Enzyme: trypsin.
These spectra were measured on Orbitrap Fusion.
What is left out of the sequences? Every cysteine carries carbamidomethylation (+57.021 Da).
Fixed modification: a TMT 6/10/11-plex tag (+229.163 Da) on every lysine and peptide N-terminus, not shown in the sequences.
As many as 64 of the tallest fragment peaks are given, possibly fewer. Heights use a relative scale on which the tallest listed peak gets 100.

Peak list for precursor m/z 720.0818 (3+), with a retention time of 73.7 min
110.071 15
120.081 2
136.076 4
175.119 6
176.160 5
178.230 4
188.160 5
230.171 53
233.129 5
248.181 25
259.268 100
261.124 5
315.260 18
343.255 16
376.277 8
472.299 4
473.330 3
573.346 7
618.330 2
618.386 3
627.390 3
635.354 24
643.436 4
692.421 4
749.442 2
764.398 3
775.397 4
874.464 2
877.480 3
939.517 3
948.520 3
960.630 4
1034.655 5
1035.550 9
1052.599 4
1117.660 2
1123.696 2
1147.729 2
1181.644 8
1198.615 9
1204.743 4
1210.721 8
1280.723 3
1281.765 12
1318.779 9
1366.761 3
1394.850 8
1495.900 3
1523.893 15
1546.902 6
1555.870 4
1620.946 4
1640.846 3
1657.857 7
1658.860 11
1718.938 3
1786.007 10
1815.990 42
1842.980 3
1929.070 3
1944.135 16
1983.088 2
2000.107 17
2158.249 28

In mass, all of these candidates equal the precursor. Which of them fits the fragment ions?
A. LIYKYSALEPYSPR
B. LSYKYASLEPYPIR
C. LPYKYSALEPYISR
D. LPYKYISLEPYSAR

The answer is C. Matched ions (b and y): 3 for A, 3 for B, 18 for C and 9 for D.

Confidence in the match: high, 99%
Peak identities: y1 175.119 | y5 635.354 | y6 764.398 | y7 877.480 | y8 948.520 | y9 1035.550 | y10 1198.615 | y11 1555.870 | y12 1718.938 | y13 1815.990 | b1 343.255 | b4 960.630 | b5 1123.696 | b6 1210.721 | b7 1281.765 | b8 1394.850 | b9 1523.893 | b10 1620.946 | y5-NH3 618.330 | a1 315.260 | a9 1495.900 | precursor 2158.249 | int(PYK) 618.386 | int(PYKYSA) 939.517 | immonium Y 136.076 | tag ion 230.171